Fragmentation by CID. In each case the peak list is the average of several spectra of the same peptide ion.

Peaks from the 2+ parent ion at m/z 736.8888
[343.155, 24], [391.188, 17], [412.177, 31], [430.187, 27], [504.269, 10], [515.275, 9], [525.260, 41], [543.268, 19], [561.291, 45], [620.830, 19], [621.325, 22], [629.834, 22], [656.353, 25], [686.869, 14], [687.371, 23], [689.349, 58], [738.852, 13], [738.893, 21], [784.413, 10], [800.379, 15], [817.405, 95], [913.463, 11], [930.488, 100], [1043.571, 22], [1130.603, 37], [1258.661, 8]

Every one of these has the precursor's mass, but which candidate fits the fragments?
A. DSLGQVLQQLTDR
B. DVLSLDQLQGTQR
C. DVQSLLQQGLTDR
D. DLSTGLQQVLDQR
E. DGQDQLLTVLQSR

Choose C, DVQSLLQQGLTDR.

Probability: 0.99
Peak labels:
* 391.19 = y3 +TDR
* 504.27 = y4 +L
* 561.29 = y5 +G
* 689.35 = y6 +Q
* 817.41 = y7 +Q
* 930.49 = y8 +L
* 1043.57 = y9 +L
* 1130.60 = y10 +S
* 1258.66 = y11 +Q
* 629.83 = y11(2+)
* 343.16 = b3 +DVQ
* 430.19 = b4 +S
* 543.27 = b5 +L
* 656.35 = b6 +L
* 784.41 = b7 +Q
* 800.38 = y7-NH3
* 913.46 = y8-NH3
* 620.83 = y11-H2O(2+)
* 621.33 = y11-NH3(2+)
* 412.18 = b4-H2O
* 525.26 = b5-H2O
* 515.28 = a5